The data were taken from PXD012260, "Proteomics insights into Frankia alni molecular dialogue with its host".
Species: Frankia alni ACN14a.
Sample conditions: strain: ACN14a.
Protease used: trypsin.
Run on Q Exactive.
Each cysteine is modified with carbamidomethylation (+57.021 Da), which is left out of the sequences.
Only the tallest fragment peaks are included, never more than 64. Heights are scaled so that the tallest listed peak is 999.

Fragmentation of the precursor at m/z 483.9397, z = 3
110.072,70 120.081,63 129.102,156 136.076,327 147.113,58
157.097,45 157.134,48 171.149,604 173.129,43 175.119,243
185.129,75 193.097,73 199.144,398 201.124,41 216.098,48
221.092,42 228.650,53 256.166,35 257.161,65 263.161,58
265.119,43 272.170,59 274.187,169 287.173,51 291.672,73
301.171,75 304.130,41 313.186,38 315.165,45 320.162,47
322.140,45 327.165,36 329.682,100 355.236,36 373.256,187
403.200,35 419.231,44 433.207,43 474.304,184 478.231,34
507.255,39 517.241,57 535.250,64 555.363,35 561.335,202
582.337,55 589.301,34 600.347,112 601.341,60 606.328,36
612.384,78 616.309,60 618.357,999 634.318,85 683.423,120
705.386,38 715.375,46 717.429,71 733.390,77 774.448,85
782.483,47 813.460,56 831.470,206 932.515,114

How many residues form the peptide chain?
The peptide is 15 residues long.

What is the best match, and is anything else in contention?
VVVGYTGGVGSTVVR (confident)

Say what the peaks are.
175.119 → y1
274.187 → y2
373.256 → y3
474.304 → y4
561.335 → y5
618.357 → y6
717.429 → y7
774.448 → y8
831.470 → y9
932.515 → y10
199.144 → b2
355.236 → b4
733.390 → b8
257.161 → y2-NH3
228.650 → y4-H2O++
272.170 → y5-H2O++
600.347 → y6-H2O
301.171 → y6-NH3++
813.460 → y9-H2O
601.341 → b6-H2O
715.375 → b8-H2O
171.149 → a2
129.102 → int(VG-CO)
157.097 → int(VG)
173.129 → int(TV-CO)
193.097 → int(GY-CO)
201.124 → int(TV)
216.098 → int(TGG)
221.092 → int(GY)
256.166 → int(VVG)
265.119 → int(YT)
304.130 → int(GYT-H2O)
315.165 → int(TGGV)
320.162 → int(VGY)
322.140 → int(GYT)
419.231 → int(VVGY)
136.076 → imm Y

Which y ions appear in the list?
y1, y2, y3, y4, y5, y6, y7, y8, y9 and y10.

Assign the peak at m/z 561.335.
The peak at m/z 561.335 is assigned to y5, which represents the last 5 residues (STVVR), charge 1+.